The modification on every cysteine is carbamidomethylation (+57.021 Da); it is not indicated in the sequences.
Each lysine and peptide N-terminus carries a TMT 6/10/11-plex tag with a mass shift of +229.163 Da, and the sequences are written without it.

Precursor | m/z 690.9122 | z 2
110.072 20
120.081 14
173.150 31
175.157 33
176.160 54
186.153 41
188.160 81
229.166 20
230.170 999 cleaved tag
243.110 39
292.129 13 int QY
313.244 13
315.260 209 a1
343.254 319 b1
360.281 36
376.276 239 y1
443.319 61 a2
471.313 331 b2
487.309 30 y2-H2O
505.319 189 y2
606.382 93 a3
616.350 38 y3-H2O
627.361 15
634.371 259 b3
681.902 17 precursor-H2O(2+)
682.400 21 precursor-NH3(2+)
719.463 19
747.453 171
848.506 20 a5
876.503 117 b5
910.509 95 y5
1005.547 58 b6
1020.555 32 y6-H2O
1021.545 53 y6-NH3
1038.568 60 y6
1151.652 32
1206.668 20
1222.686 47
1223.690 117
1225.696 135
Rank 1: LQYLEEK [99%]
Modifications: only the fixed ones | Theoretical neutral mass: 1379.8066 Da | Precursor error: +2.3 ppm | Backbone bonds with an ion: 5 of 6 | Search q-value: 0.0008 | Neutral mass: 1379.810 Da

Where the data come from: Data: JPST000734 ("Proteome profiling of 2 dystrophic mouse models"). The sample was sourced from Mus musculus. Experimental condition: strain: C57BL/6 background; material: tibialis anterior muscle; health: mixed: healthy and Duchenne muscular dystrophy models; time: 16 weeks of age; multiplexed genotypes: wild type, mdx, mdx52 (3 mice each); fraction: IEF fraction 59. Digestion of the proteins employed trypsin. Run on Q Exactive, fragmented with HCD.